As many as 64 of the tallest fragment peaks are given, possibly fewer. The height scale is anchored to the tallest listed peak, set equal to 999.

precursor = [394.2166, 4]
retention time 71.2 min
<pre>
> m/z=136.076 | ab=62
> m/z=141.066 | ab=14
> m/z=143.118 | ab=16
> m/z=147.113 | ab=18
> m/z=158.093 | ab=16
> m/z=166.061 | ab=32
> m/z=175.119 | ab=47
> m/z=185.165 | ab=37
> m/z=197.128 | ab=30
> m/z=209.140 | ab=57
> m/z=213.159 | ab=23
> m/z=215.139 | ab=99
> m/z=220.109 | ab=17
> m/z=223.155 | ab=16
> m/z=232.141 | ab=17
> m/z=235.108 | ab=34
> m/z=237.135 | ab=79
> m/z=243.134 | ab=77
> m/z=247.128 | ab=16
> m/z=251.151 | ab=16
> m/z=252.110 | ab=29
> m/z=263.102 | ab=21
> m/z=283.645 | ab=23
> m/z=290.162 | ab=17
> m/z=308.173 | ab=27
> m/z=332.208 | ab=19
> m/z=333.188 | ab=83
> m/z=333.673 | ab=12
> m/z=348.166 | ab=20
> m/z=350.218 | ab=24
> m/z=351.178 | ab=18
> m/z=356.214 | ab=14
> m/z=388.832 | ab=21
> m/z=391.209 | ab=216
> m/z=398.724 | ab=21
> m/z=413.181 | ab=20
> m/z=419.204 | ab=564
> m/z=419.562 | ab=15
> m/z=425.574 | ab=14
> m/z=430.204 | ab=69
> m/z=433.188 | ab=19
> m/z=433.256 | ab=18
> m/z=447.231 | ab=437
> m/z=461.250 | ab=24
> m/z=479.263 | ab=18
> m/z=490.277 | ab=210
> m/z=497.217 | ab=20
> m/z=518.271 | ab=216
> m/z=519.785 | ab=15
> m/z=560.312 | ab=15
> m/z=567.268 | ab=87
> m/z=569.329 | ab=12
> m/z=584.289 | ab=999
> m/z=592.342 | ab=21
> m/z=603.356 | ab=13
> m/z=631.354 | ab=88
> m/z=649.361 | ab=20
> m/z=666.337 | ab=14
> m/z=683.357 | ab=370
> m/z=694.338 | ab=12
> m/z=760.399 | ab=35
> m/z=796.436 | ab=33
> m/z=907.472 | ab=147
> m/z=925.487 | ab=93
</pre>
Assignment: EGIHVLEIVHNTGR, 99%
Calculated mass: 1572.8372 Da
Mass error: +0.0 ppm
Share of listed intensity explained: 81%
Observed mass: 1572.837 Da
Peak identities: 158.093 -> y1-NH3 | 175.119 -> y1 | 185.165 -> internal-VL-CO | 209.140 -> internal-HV-CO | 213.159 -> internal-VL | 215.139 -> internal-LE-CO | 223.155 -> internal-IH-CO | 232.141 -> y2 | 237.135 -> internal-HV | 243.134 -> internal-LE | 251.151 -> internal-IH | 252.110 -> internal-HN | 283.645 -> y5-H2O²⁺ | 308.173 -> internal-GIH | 333.188 -> y3 | 333.673 -> y6-NH3²⁺ | 350.218 -> internal-IHV | 351.178 -> internal-VHN | 398.724 -> y7²⁺ | 419.204 -> b4-H2O | 425.574 -> y11³⁺ | 430.204 -> y4-NH3 | 447.231 -> y4 | 479.263 -> internal-HVLE | 518.271 -> b5-H2O | 519.785 -> y9²⁺ | 560.312 -> y10-H2O²⁺ | 567.268 -> y5-NH3 | 569.329 -> y10²⁺ | 584.289 -> y5 | 631.354 -> b6-H2O | 649.361 -> b6 | 666.337 -> y6-NH3 | 683.357 -> y6 | 760.399 -> b7-H2O | 796.436 -> y7 | 907.472 -> y8-H2O | 925.487 -> y8

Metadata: Sample conditions: organism: Cuerna striata; material: spermatostyles (pooled from several males); extract: SDS-PAGE gel slice, in-gel tryptic digest; fraction: gel slice 2. Peptides were generated by digestion with trypsin. Instrument | Orbitrap Fusion Lumos.